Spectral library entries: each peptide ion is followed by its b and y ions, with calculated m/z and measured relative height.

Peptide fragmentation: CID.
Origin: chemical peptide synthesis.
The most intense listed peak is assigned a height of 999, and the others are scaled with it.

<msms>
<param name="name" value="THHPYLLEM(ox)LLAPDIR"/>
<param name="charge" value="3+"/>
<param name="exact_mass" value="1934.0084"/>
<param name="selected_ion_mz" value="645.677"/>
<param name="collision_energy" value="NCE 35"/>
<masses>202.119 239.114 286.164 288.203 318.648 342.706 375.190 376.173 399.248 403.230 472.765 473.226 496.253 500.283 537.287 569.771 571.320 593.829 626.313 636.289 682.855 684.404 718.374 749.373 780.429 797.488 824.414 862.457 917.488 944.523 991.500 1073.566 1138.535 1186.650 1251.619 1364.703 1435.740 1462.797</masses>
<heights>8 24 18 191 9 14 20 20 28 23 35 70 74 552 66 165 577 79 750 411 864 565 999 47 22 103 196 91 19 35 61 16 15 4 14 4 4 1</heights>
<label>"y3^2+" "b2" "y5^2+" "y2" "b5^2+" "y6^2+" "b6^2+" "b3" "y7^2+" "y3" "y8^2+" "b4" "b8^2+" "y4" "y9^2+" "b9^2+" "y5" "y10^2+" "b10^2+" "b5" "b11^2+" "y6" "b12^2+" "b6" "y13^2+" "y7" "b14^2+" "b7" "y15^2+" "y8" "b8" "y9" "b9" "y10" "b10" "b11" "b12" "y12"</label>
</msms>

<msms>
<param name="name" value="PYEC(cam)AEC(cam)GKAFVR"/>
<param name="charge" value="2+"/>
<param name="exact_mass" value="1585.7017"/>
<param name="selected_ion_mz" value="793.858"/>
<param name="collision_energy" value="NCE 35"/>
<masses>261.123 274.187 339.208 390.166 419.224 421.256 483.745 492.293 519.263 548.215 550.197 599.279 620.388 621.234 657.268 663.800 677.409 745.332 750.276 837.440 910.307 966.483 967.328 1037.520 1095.423 1166.460 1197.550 1313.529 1326.593 1412.597 1489.656</masses>
<heights>163 85 7 282 32 339 8 634 37 11 164 347 129 182 21 999 522 833 508 986 132 794 264 727 322 227 883 135 581 287 44</heights>
<label>"b2" "y2" "y6^2+" "b3" "y7^2+" "y3" "y8^2+" "y4" "y9^2+" "b9^2+" "b4" "y10^2+" "y5" "b5" "b11^2+" "y11^2+" "y6" "y12^2+" "b6" "y7" "b7" "y8" "b8" "y9" "b9" "b10" "y10" "b11" "y11" "b12" "y12"</label>
</msms>

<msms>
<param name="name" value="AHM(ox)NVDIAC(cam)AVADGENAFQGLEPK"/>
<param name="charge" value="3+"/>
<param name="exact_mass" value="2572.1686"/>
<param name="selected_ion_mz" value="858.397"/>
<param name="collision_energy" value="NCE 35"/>
<masses>244.166 272.160 285.129 336.190 356.139 373.208 399.184 409.724 445.243 470.182 486.292 502.264 514.718 543.314 550.237 566.785 569.250 595.296 635.289 671.372 684.277 688.328 692.803 721.314 773.381 785.835 797.361 818.441 842.856 853.396 868.398 878.375 889.478 945.457 951.909 1003.521 1015.938 1028.429 1044.449 1052.504 1099.466 1100.991 1109.526 1132.563 1165.512 1189.585 1198.534 1214.039 1251.573 1269.571 1304.612 1375.649 1384.598 1441.620 1474.717 1570.662</masses>
<heights>46 9 7 10 42 120 16 10 34 23 54 30 38 167 44 11 56 48 57 99 50 56 129 81 107 196 138 173 161 8 53 89 52 26 76 109 205 42 134 59 70 289 122 42 999 7 35 70 21 25 63 35 12 6 7 30</heights>
<label>"y2" "y5^2+" "b5^2+" "y6^2+" "b3" "y3" "b7^2+" "y7^2+" "y8^2+" "b4" "y4" "y9^2+" "b9^2+" "y5" "b10^2+" "y10^2+" "b5" "y11^2+" "b12^2+" "y6" "b6" "y13^2+" "b13^2+" "b14^2+" "y15^2+" "b15^2+" "b7" "y7" "b16^2+" "y16^2+" "b8" "b17^2+" "y8" "y18^2+" "b18^2+" "y9" "b19^2+" "b9" "b20^2+" "y20^2+" "b10" "b21^2+" "y21^2+" "y10" "b22^2+" "y11" "b11" "b23^2+" "y23^2+" "b12" "y12" "y13" "b13" "b14" "y14" "b15"</label>
</msms>

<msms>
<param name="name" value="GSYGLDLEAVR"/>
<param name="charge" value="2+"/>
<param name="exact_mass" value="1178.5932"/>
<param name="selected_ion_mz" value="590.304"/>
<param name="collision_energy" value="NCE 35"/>
<masses>175.119 274.187 308.124 345.224 365.146 408.235 436.745 474.267 478.230 518.277 561.793 587.351 593.257 702.378 706.341 815.462 835.383 872.484 906.420 1005.489 1035.547</masses>
<heights>96 147 24 340 101 5 2 373 335 788 31 9 1 999 210 259 154 511 126 211 42</heights>
<label>"y1" "y2" "b3" "y3" "b4" "y7^2+" "y8^2+" "y4" "b5" "y9^2+" "y10^2+" "y5" "b6" "y6" "b7" "y7" "b8" "y8" "b9" "b10" "y9"</label>
</msms>

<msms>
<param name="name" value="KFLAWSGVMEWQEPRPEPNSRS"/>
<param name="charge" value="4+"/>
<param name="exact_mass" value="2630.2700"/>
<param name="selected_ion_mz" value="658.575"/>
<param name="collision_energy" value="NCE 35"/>
<masses>195.131 232.117 262.151 276.171 280.643 314.830 345.164 347.181 349.183 367.205 389.255 390.195 395.716 445.250 460.292 463.226 494.908 510.770 520.268 537.922 560.279 575.292 581.602 584.789 614.625 633.632 646.371 648.326 648.818 668.331 689.321 691.340 724.669 732.361 733.403 741.858 748.348 761.705 786.374 790.425 790.716 796.882 806.379 835.066 842.750 845.408 871.899 889.493 923.459 942.475 949.944 993.460 1020.534 1036.507 1039.528 1086.500 1122.019 1149.576 1168.571 1178.561 1335.655 1463.714</masses>
<heights>2 9 15 13 11 15 12 7 9 30 85 18 12 188 118 23 229 101 571 82 69 347 501 436 115 187 476 30 827 66 34 36 59 169 96 999 50 80 64 209 209 449 757 169 195 48 815 344 130 14 27 18 85 14 23 12 6 88 6 7 8 2</heights>
<label>"b3^2+" "y4^2+" "y2" "b2" "y5^2+" "y8^3+" "y6^2+" "y9^3+" "y3" "b6^2+" "b3" "y10^3+" "b7^2+" "b8^2+" "b4" "y4" "y12^3+" "b9^2+" "y9^2+" "y13^3+" "y5" "b10^2+" "y14^3+" "y10^2+" "y15^3+" "y16^3+" "b5" "b16^3+" "y11^2+" "b11^2+" "y6" "b17^3+" "y18^3+" "b12^2+" "b6" "y12^2+" "y19^3+" "b19^3+" "y7" "b7" "b20^3+" "b13^2+" "y13^2+" "y21^3+" "b21^3+" "b14^2+" "y14^2+" "b8" "b15^2+" "y8" "y16^2+" "y17^2+" "b9" "b17^2+" "y9" "y18^2+" "y19^2+" "b10" "y10" "y20^2+" "b11" "b12"</label>
</msms>

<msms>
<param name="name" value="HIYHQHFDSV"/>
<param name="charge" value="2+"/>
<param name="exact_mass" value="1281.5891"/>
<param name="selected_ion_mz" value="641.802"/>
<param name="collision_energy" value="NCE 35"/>
<masses>205.118 251.150 320.145 340.169 366.669 408.699 414.214 435.199 467.214 482.233 539.746 551.273 573.272 583.262 604.273 679.331 732.331 816.390 869.390 963.458 1032.453 1078.485 1145.537</masses>
<heights>21 151 14 31 18 158 81 18 64 335 999 48 50 462 91 140 30 194 109 12 370 5 44</heights>
<label>"y2" "b2" "y3" "b5^2+" "y6^2+" "b6^2+" "b3" "y7^2+" "y4" "b7^2+" "b8^2+" "b4" "y9^2+" "b9^2+" "y5" "b5" "y6" "b6" "y7" "b7" "y8" "b8" "y9"</label>
</msms>

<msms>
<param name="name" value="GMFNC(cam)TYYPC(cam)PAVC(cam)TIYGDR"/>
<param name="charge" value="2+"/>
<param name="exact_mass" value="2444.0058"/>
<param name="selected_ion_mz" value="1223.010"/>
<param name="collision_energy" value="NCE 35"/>
<masses>347.167 450.181 510.231 576.279 610.211 623.315 711.259 724.362 786.353 874.322 884.393 918.408 983.461 1037.385 1054.499 1134.438 1151.551 1294.469 1311.582 1391.522 1408.635 1462.559 1561.627 1571.698 1721.658 1734.761 1822.706 1835.809 1935.790 1995.840</masses>
<heights>6 8 111 5 27 39 2 82 6 90 288 16 101 204 18 24 271 71 28 27 999 27 86 350 18 43 5 28 32 5</heights>
<label>"y3" "b4" "y4" "y10^2+" "b5" "y5" "b6" "y6" "y13^2+" "b7" "y7" "y15^2+" "y8" "b8" "y9" "b9" "y10" "b10" "y11" "b11" "y12" "b12" "b13" "y13" "b14" "y14" "b15" "y15" "b16" "y16"</label>
</msms>

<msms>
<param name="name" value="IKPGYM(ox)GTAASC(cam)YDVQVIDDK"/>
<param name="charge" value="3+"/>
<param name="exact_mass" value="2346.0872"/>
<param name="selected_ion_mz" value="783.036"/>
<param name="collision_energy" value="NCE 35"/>
<masses>242.186 262.140 280.166 295.163 339.239 359.193 377.167 382.194 396.261 466.240 468.236 490.251 503.755 547.772 559.324 589.319 627.286 627.787 671.303 706.359 706.822 708.818 717.378 742.340 763.381 766.331 792.864 815.866 816.446 821.375 864.428 879.895 929.429 931.473 935.466 976.424 985.971 1006.503 1043.485 1053.461 1093.535 1094.536 1100.998 1117.509 1253.565 1254.567 1341.599 1412.636 1416.629 1483.673 1531.656 1584.721 1630.724 1641.742 1857.851</masses>
<heights>39 59 1 1 2 14 151 2 1 5 5 172 7 29 8 159 11 99 66 22 22 24 202 15 9 153 6 33 207 11 26 58 127 317 43 2 109 108 151 999 52 286 56 15 23 89 53 16 5 4 8 1 10 1 1</heights>
<label>"b2" "y2" "b5^2+" "y5^2+" "b3" "y6^2+" "y3" "b7^2+" "b4" "y8^2+" "b9^2+" "y4" "b10^2+" "y9^2+" "b5" "y5" "b12^2+" "y10^2+" "y11^2+" "b6" "y12^2+" "b13^2+" "y6" "y13^2+" "b7" "b14^2+" "y14^2+" "b15^2+" "y7" "y15^2+" "b8" "b16^2+" "b17^2+" "y8" "b9" "y17^2+" "b18^2+" "b10" "b19^2+" "y19^2+" "b11" "y9" "b20^2+" "y20^2+" "b12" "y10" "y11" "y12" "b13" "y13" "b14" "y14" "b15" "y15" "b17"</label>
</msms>